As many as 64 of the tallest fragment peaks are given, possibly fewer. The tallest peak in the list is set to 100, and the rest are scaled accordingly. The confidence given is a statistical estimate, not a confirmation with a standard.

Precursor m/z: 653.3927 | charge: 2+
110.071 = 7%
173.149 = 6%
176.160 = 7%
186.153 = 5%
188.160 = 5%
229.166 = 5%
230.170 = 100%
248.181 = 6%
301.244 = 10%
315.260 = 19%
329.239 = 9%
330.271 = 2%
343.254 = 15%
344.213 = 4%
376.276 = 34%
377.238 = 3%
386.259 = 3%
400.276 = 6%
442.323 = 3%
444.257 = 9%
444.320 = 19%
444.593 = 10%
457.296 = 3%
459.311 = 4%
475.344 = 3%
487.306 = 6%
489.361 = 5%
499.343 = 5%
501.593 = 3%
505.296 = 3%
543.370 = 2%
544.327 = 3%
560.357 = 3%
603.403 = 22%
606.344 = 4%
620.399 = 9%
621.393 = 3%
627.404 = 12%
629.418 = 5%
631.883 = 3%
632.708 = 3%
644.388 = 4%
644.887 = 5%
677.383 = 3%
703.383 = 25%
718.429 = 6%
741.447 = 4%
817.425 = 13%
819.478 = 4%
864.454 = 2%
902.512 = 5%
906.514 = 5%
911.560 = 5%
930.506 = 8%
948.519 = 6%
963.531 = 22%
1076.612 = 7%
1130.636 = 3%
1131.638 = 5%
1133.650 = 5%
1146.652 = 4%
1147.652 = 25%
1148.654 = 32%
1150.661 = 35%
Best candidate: [+229.1629]-IGSTDNIK[+229.1629] (almost certain, 99%)
Chemical formula: C51[13C]8H102N12[15N]2O18
Mass error: +0.2 ppm
Protein's organism: Rattus norvegicus
Measured neutral mass: 1304.771 Da
Order not shown by the fragments: none
Peak assignments: 230.170 (intact tag), 315.260 (a1), 343.254 (b1), 376.276 (y1), 400.276 (b2), 459.311 (a3), 487.306 (b3), 489.361 (y2), 603.403 (y3), 644.388 (prec-H2O^2), 644.887 (prec-H2O^2 13C), 703.383 (b5), 718.429 (y4), 817.425 (b6), 819.478 (y5), 902.512 (a7), 906.514 (y6), 930.506 (b7), 963.531 (y7)

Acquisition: Organism(s): Rattus norvegicus. Experimental condition: strain: INS-1E; material: cell lysate; medium: Krebs-Ringer bicarbonate HEPES buffer; multiplexed conditions: high glucose 16.7 mM and low glucose 2.5 mM at 5, 30 and 60 min. Digestion was done with trypsin. Instrument: LTQ Orbitrap Elite.